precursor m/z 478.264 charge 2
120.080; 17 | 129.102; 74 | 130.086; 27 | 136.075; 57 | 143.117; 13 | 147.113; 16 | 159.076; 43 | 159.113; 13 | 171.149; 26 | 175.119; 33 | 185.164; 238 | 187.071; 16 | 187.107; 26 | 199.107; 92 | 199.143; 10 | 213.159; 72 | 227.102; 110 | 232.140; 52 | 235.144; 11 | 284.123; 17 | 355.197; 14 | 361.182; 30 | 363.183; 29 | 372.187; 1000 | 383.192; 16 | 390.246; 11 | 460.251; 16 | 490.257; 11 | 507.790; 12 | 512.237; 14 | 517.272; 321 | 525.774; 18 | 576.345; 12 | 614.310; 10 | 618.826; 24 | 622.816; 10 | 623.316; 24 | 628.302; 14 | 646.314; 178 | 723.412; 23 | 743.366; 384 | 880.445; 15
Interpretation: LVPEGVEGR
Confidence in the match: near certain
Also possible: none in contention
Mods: none; Chemical formula: C41H70N12O14; Monoisotopic mass: 954.5134 Da; Share of listed intensity explained: 85%; Measured neutral mass: 954.513 Da
Annotated peaks: 175.119: y1; 232.140: y2; 361.182: y3; 460.251: y4; 517.272: y5; 646.314: y6; 743.366: y7; 372.187: y7++; 213.159: b2; 628.302: y6-H2O; 363.183: y7-H2O++; 185.164: a2; 159.076: int EG-CO; 187.071: int EG; 199.107: int PE-CO; 227.102: int PE; 284.123: int PEG; 383.192: int VPEG; 512.237: int PEGVE

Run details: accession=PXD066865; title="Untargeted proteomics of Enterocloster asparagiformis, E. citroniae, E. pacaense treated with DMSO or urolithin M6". Sample details: material: cell lysate; treatment: vehicle (DMSO); time: 4 h. The proteins were cleaved with trypsin. Instrument | Orbitrap Fusion.